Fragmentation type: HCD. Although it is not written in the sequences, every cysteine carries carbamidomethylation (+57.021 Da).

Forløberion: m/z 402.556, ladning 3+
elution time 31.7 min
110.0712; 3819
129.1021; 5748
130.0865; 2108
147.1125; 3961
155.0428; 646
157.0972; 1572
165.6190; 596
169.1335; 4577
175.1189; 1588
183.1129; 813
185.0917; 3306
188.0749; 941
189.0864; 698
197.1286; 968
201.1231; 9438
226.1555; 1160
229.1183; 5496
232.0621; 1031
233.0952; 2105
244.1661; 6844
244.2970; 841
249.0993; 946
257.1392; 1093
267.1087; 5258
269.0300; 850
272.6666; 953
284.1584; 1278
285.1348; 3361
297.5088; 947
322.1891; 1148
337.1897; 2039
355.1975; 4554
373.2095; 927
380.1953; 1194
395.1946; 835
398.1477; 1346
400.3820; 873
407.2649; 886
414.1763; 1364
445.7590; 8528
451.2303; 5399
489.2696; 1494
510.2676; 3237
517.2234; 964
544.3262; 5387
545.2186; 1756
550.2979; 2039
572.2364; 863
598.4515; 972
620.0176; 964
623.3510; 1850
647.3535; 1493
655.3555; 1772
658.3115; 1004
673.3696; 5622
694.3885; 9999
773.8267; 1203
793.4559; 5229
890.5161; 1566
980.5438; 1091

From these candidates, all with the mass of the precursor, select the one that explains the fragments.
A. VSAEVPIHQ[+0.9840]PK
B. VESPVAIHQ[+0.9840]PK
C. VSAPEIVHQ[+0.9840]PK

The answer is B, VESPVAIHQ[+0.9840]PK.

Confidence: high, 99%
Explained peaks: 110.0712 = immonium H | 129.1021 = y1-H2O | 130.0865 = y1-NH3 | 147.1125 = y1 | 157.0972 = int SP-CO | 169.1335 = int PV-CO | 185.0917 = int SP | 197.1286 = int PV | 201.1231 = a2 | 226.1555 = y2-H2O | 229.1183 = b2 | 244.1661 = y2 | 267.1087 = int HQ[+0.9840] | 284.1584 = int SPV | 297.5088 = y8^3 | 322.1891 = int AIH | 355.1975 = y3-H2O | 373.2095 = y3 | 380.1953 = int IHQ[+0.9840] | 395.1946 = b4-H2O | 445.7590 = y8^2 | 451.2303 = int AIHQ[+0.9840] | 489.2696 = y9^2 | 510.2676 = y4 | 623.3510 = y5 | 647.3535 = int PVAIHQ[+0.9840] | 694.3885 = y6 | 793.4559 = y7 | 890.5161 = y8